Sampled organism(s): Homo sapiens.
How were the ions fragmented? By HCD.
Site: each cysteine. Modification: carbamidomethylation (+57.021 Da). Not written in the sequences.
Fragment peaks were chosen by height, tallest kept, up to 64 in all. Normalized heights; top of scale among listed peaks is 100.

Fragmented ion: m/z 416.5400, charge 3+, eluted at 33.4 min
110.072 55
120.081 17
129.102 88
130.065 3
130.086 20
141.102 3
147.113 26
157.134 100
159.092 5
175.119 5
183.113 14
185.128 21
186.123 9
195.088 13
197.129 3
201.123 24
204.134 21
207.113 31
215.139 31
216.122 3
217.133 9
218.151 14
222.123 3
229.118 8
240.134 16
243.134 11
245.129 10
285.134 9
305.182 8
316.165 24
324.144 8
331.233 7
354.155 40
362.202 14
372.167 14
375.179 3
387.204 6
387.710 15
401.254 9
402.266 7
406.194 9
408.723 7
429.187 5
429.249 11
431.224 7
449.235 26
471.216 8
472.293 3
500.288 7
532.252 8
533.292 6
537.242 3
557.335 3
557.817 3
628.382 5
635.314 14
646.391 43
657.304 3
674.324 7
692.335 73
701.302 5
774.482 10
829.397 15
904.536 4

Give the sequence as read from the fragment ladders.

The neutral mass of the precursor (m/z 416.5400, 3+) is 1246.598 Da.

y series, C-terminal residue first, counted from water plus a proton (19.018):
y1 147.113: +128.095 = K
y2 204.134: +57.021 = G
y3 305.182: +101.048 = T
y4 362.202: +57.020 = G
y5 449.235: +87.033 = S
y6 635.314: +186.079 = W
y7 692.335: +57.021 = G
y8 829.397: +137.062 = H
Between the last y ion and the whole peptide (MH+): 418.21 = an unread stretch

Partial sequence: <gap 418.21>HGWSGTGK.

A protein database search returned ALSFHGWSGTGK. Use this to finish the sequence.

ALSF weighs 418.222, for the gap of 418.21.
The whole peptide comes to 1246.609 Da, against 1246.598 measured.

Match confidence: good, 90%
Fragment matches:
m/z 110.072: H immonium
m/z 120.081: F immonium
m/z 129.102: y1-H2O
m/z 130.086: y1-NH3
m/z 147.113: y1
m/z 157.134: a2
m/z 159.092: W immonium
m/z 183.113: internal LS-H2O
m/z 185.128: b2
m/z 186.123: y2-H2O
m/z 195.088: internal HG
m/z 201.123: internal LS
m/z 204.134: y2
m/z 285.134: internal FH
m/z 305.182: y3
m/z 354.155: internal SFH-H2O
m/z 362.202: y4
m/z 372.167: internal SFH
m/z 406.194: y8-H2O++
m/z 429.187: internal SFHG
m/z 431.224: y5-H2O
m/z 449.235: y5
m/z 532.252: y10++
m/z 635.314: y6
m/z 674.324: y7-H2O
m/z 692.335: y7
m/z 829.397: y8